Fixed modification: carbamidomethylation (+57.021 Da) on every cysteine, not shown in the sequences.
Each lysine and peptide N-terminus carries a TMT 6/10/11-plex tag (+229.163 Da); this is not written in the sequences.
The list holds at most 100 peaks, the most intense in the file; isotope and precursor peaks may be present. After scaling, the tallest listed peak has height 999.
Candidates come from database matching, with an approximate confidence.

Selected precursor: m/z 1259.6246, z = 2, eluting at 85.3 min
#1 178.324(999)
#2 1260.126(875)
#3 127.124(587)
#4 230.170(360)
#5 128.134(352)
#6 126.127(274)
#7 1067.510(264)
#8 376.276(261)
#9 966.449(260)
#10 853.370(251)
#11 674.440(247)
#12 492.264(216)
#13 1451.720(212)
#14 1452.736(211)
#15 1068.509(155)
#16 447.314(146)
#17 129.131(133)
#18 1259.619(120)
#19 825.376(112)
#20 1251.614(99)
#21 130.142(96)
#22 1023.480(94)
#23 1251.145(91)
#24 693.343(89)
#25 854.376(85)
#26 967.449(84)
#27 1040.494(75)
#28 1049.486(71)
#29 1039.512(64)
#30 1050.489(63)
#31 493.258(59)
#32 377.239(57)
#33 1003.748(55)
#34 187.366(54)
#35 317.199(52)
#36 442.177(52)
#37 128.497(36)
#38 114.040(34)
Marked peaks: y1 +K at 376.276, y2 +A at 447.314, y4 +NL at 674.440, y11 at 1451.720, b1 +F at 377.239, b2 +D at 492.264, b4 +SN at 693.343, b5 +C at 853.370, b6 +I at 966.449, b7 +T at 1067.510, b7-H2O at 1049.486, a5 at 825.376, a7 at 1039.512, precursor^2 at 1259.619, cleaved tag at 230.170, reporter at 126.127, reporter at 127.124, reporter at 128.134, reporter at 129.131, reporter at 130.142, b5 M+1 at 854.376, b6 M+1 at 967.449, b7-H2O M+1 at 1050.489, b7 M+1 at 1068.509
Best candidate: FDSNCITPGTEFMDNLAK - 0.99
PTMs: only the fixed ones | Molecular formula: C104[13C]8H174N24[15N]2O35S2 | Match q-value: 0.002 | Protein's organism: Homo sapiens | Neutral mass: 2517.235 Da

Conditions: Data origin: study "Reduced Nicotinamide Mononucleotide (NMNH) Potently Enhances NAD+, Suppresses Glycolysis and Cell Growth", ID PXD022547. The sample is from Homo sapiens. Conditions of this sample: material: cultured cells. The digest was prepared with trypsin. Mass spectrometer Orbitrap Fusion Lumos, fragmentation HCD.